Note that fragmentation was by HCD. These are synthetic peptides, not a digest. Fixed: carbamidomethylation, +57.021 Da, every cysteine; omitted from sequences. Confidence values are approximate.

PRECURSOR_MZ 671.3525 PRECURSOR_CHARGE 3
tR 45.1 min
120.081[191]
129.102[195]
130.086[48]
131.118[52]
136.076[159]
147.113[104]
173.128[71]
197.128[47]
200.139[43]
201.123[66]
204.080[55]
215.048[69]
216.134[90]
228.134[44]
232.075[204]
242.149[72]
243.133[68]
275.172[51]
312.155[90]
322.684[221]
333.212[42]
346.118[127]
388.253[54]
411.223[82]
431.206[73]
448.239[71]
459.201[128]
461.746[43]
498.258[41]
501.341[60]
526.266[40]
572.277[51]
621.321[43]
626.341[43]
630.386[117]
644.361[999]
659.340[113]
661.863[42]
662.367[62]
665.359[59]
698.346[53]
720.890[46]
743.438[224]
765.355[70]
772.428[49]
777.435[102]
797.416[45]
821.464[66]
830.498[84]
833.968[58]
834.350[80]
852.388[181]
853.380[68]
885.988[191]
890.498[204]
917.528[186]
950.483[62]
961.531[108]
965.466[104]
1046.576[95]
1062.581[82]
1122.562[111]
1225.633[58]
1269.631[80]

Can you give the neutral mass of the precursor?
Using (m/z − 1.00728) × 3, the mass is 2011.036 Da.

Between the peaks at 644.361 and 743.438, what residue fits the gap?
For a gap of 99.077, the match is valine (V), with residue mass 99.068.

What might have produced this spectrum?
  ACNIISKYTAFVPVDVSK	99%

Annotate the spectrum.
644.361  y6
743.438  y7
322.684  y6++
890.498  y8
232.075  b2
129.102  y1-H2O
120.081  imm F
136.076  imm Y
459.201  b4
346.118  b3
1122.562  b10
961.531  y9
147.113  y1
777.435  y14++
312.155  int(PVD)
216.134  y2-H2O
411.223  int(VPVD)
1062.581  y10
1269.631  b11
431.206  a4
448.239  y4
173.128  int(IS-CO)
201.123  int(IS)
950.483  b8
665.359  prec-H2O+++
833.968  y15++
1225.633  y11
204.080  a2
130.086  y1-NH3
197.128  int(VP)
720.890  y13++
228.134  int(NI)
200.139  int(NI-CO)
333.212  y3
498.258  int(PVDVS)
526.266  b9++
Probable second peptide in the scan: GVRDSSYSLESSLELLQK, 3+, precursor 671.02. Ions: y2 275.172, y3 388.253, y4 501.341, y5 630.386, b7 765.355, y7 830.498, b8 852.388, y8 917.528, b9 965.466, y9 1046.576